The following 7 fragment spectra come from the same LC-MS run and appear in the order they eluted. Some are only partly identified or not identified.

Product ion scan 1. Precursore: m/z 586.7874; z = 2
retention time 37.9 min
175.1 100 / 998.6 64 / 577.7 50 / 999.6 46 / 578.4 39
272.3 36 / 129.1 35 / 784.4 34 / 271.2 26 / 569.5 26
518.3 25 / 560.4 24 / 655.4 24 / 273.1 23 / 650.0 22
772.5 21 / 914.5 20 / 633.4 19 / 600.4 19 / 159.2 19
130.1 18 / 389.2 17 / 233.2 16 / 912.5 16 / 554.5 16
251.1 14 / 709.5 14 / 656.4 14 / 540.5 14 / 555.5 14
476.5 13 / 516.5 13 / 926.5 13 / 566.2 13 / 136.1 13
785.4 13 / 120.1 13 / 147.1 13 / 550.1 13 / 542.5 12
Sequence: [Formyl]-NQLRDEVDR
Certainty: strong, 85%
Competing matches: none close
Ion assignments: y1 = 175.1; y3 = 389.2; y4 = 518.3; y5 = 633.4; b2 = 271.2; b4 = 540.5; b5 = 655.4; b6 = 784.4; b8 = 998.6; y2-H2O = 272.3; precursor-H2O++ = 577.7; b6 isotope = 785.4; b8 isotope = 999.6

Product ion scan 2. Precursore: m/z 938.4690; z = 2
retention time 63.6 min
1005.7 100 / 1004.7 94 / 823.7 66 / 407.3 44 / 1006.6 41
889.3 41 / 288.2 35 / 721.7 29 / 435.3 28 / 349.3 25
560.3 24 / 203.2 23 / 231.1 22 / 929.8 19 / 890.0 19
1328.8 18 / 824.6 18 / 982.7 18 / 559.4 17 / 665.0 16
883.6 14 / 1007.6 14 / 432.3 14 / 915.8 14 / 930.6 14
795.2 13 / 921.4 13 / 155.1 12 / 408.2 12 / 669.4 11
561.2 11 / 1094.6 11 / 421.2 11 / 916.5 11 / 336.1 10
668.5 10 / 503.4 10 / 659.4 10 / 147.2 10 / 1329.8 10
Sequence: VMGFIGGTS[Formyl]DRPAPISDK
Certainty: weak, 55%
Competing matches: VMGFIGGT[Formyl]SDRPAPISDK (very weak, 30%)
The site of the modification is ambiguous.
Ion assignments for the leading candidate: y1 = 147.2; y3 = 349.3; y5 = 559.4; y8 = 883.6; y13 = 1328.8; y13++ = 665.0; y14++ = 721.7; y15++ = 795.2; y16++ = 823.7; y17++ = 889.3; b2 = 231.1; b3 = 288.2; b4 = 435.3; b13++ = 659.4; a2 = 203.2; a4 = 407.3; precursor-H2O++ = 929.8; y13 isotope = 1329.8

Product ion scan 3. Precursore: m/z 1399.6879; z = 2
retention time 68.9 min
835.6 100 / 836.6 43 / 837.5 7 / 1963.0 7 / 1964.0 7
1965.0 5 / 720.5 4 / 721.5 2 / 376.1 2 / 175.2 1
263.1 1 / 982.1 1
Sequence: no confident match

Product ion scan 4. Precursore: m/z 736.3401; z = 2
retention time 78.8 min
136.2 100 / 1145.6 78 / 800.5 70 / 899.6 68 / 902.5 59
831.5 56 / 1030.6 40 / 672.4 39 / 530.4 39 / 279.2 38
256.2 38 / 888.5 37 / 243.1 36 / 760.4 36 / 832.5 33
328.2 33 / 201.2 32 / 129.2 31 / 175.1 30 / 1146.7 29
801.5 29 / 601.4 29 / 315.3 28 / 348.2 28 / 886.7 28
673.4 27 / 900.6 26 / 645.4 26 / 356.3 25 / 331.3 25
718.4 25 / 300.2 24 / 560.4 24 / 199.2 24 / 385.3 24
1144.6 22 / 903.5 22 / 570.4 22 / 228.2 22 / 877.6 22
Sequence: [Formyl]-DALNQAADDLNQR
Certainty: moderate, 75%
Competing matches: none close
Ion assignments: y1 = 175.1; y4 = 530.4; y5 = 645.4; y6 = 760.4; y7 = 831.5; y8 = 902.5; y9 = 1030.6; y10 = 1144.6; b3 = 328.2; b5 = 570.4; a3 = 300.2; y7 isotope = 832.5; y8 isotope = 903.5

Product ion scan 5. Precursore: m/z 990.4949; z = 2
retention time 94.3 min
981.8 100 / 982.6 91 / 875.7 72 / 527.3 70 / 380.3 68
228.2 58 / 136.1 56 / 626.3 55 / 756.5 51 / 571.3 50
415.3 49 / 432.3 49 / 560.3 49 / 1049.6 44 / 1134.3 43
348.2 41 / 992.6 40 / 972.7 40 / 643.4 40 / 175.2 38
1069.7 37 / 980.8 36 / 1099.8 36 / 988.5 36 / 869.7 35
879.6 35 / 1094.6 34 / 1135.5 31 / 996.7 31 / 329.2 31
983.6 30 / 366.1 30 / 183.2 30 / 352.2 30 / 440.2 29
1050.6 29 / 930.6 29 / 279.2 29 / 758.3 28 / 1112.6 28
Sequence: [Formyl]-ITHFVSSMGTTGTITGVSR
Certainty: very weak, 20%
Competing matches: IT[Formyl]HFVSSMGTTGTITGVSR (very weak, 15%)
The site of the modification is ambiguous.
Ion assignments for the leading candidate: y1 = 175.2; y10 = 992.6; y11 = 1049.6; y17++ = 869.7; b3 = 380.3; b4 = 527.3; b5 = 626.3; b9 = 988.5; a3 = 352.2; precursor-H2O++ = 981.8; y11 isotope = 1050.6

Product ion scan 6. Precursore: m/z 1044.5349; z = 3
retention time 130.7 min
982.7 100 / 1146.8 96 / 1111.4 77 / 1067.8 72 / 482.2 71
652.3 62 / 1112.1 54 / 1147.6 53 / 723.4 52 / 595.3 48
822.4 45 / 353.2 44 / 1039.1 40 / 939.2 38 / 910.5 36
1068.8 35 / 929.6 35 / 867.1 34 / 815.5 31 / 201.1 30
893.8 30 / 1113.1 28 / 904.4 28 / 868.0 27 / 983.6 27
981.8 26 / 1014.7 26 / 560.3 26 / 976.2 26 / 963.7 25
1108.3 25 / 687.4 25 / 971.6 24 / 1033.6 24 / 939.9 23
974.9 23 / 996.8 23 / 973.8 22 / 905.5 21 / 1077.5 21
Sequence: QAVAEIGAVASGISGSGPTLFALCDKPDTAQR with an M+1 precursor
Certainty: strong, 90%
Competing matches: none close
Ion assignments: y6 = 687.4; y7 = 815.5; y9 = 1033.6; y16++ = 867.1; y18++ = 939.2; y19++ = 982.7; y20++ = 1039.1; y21++ = 1067.8; y22++ = 1111.4; y23++ = 1146.8; y19-H2O++ = 973.8; b10 or y17++ = 910.5

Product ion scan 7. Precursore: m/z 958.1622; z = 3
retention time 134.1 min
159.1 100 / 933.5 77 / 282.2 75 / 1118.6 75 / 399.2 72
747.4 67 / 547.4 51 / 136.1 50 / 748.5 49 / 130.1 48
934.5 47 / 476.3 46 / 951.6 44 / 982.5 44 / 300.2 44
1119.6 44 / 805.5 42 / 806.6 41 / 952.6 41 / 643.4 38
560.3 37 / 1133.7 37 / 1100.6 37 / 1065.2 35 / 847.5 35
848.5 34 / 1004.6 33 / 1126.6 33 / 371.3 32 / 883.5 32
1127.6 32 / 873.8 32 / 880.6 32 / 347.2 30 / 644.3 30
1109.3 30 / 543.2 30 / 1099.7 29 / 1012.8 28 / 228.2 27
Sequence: LSVVIGSSPQMWLNLQNAWSLAEAEK with an M+1 precursor
Certainty: strong, 90%
Competing matches: none close
Ion assignments: y3 = 347.2; y4 = 476.3; y5 = 547.4; y7 = 747.4; y8 = 933.5; y9 = 1004.6; y10 = 1118.6; y18++ = 1065.2; b3 = 300.2; b4 = 399.2; b11 = 1099.7; b3-H2O = 282.2; imm. W = 159.1; y10 isotope = 1119.6

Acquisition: Proteins were subjected to digestion with trypsin. The instrument in this experiment was Orbitrap Fusion; ions were fragmented by HCD. Fragments were measured at unit resolution, so match them within 0.5 m/z.